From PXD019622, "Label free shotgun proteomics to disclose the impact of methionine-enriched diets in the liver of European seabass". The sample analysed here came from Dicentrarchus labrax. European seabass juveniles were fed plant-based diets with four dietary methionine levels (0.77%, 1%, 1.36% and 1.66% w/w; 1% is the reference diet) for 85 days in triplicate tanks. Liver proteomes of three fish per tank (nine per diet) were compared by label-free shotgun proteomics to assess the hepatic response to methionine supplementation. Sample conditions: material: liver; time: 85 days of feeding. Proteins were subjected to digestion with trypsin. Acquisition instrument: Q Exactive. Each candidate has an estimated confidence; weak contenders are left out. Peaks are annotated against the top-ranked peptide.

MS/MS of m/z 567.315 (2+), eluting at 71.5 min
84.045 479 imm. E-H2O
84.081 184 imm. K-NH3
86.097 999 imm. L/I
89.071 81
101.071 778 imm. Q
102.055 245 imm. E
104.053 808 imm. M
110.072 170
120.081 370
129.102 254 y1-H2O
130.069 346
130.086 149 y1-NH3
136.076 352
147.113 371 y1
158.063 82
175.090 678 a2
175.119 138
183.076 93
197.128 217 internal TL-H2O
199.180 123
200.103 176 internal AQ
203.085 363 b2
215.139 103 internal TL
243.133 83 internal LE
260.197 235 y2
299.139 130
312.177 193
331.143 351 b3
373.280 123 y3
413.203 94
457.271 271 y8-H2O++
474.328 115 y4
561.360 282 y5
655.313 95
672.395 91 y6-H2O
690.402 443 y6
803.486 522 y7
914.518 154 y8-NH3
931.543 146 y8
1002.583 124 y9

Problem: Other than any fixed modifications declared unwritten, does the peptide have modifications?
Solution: Nope.

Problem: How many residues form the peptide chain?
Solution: Residue count: 10.

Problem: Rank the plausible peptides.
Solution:
1) MAQLESTLLK [0.99]